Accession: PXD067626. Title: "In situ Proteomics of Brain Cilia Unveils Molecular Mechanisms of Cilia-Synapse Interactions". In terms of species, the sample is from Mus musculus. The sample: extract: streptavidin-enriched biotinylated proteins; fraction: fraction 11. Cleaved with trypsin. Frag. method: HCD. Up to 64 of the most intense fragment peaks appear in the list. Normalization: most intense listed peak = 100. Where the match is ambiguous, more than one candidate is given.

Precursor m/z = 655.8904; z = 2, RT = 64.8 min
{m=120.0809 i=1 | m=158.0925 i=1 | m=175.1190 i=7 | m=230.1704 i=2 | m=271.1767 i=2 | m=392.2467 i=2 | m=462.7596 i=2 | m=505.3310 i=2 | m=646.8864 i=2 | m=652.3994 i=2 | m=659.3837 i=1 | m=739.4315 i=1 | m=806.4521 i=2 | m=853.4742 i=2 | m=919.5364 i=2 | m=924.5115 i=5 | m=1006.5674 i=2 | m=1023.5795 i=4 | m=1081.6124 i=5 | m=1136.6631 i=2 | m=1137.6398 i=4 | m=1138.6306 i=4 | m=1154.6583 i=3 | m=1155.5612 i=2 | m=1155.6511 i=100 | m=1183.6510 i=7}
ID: (tmtpro)-SLFSNAVLR (99%)
Modifications: a TMTpro tag on the N-terminus
Calculated mass: 1309.7679 Da
Error: -1.2 ppm
Backbone bonds with an ion: 8 of 8
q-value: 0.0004
Precursor neutral mass: 1309.766 Da
Termini: one end was not made by the enzyme
Identified fragments:
* 175.1190 = y1
* 659.3837 = y6
* 806.4521 = y7
* 919.5364 = y8
* 392.2467 = b1
* 505.3310 = b2
* 652.3994 = b3
* 739.4315 = b4
* 853.4742 = b5
* 924.5115 = b6
* 1023.5795 = b7
* 1136.6631 = b8
* 158.0925 = y1-17
* 271.1767 = y2-17
* 646.8864 = precursor-18(2+)
* 120.0809 = immonium F